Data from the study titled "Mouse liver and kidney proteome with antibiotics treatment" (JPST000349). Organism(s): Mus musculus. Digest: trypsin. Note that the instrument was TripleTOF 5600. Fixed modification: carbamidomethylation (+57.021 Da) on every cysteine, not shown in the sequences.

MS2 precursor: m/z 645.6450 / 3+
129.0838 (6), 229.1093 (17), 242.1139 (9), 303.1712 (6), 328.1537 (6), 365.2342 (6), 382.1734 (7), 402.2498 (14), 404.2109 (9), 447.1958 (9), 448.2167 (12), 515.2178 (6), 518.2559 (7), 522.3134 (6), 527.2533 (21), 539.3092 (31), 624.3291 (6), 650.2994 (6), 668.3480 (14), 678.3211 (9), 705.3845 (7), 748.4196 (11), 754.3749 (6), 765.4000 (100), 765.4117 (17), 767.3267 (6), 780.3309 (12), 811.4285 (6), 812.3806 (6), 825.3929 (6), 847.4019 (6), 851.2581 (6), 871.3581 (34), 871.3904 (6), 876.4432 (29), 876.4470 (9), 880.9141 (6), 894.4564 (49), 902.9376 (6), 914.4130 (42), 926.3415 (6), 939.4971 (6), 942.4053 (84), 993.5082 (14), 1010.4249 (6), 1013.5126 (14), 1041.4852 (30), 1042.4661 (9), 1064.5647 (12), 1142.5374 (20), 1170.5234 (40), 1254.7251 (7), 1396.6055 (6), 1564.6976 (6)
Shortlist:
* (+42.01)-AQERPSCAVEPEHVQR	0.99
Mods: acetylation on the N-terminus; Elemental formula: C79H127N27O28S; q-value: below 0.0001; From protein: Cytidine deaminase (Cda, P56389); Taxon: Mus musculus; Measured neutral mass: 1933.913 Da; Order not fixed by the main ion series: A1-Q2, E3-R4, P5-C7, V14-Q15
Labelled peaks:
129.0838 6 unassigned
229.1093 17 unassigned
242.1139 9 b2
303.1712 6 unassigned
328.1537 6 unassigned
365.2342 6 unassigned
382.1734 7 unassigned
402.2498 14 y3
404.2109 9 unassigned
447.1958 9 unassigned
448.2167 12 unassigned
515.2178 6 unassigned
518.2559 7 unassigned
522.3134 6 unassigned
527.2533 21 b4
539.3092 31 y4
624.3291 6 unassigned
650.2994 6 unassigned
668.3480 14 y5
678.3211 9 unassigned
705.3845 7 unassigned
748.4196 11 unassigned
754.3749 6 unassigned
765.4000 100 y6
765.4117 17 unassigned
767.3267 6 b13²⁺
780.3309 12 unassigned
811.4285 6 unassigned
812.3806 6 unassigned
825.3929 6 unassigned
847.4019 6 y14²⁺
851.2581 6 unassigned
871.3581 34 b7
871.3904 6 unassigned
876.4432 29 y7-H2O
876.4470 9 unassigned
880.9141 6 b15²⁺
894.4564 49 y7
902.9376 6 y15-NH3²⁺
914.4130 42 a8
926.3415 6 unassigned
939.4971 6 unassigned
942.4053 84 b8
993.5082 14 y8
1010.4249 6 unassigned
1013.5126 14 unassigned
1041.4852 30 b9
1042.4661 9 unassigned
1064.5647 12 y9
1142.5374 20 unassigned
1170.5234 40 b10
1254.7251 7 unassigned
1396.6055 6 b12
1564.6976 6 unassigned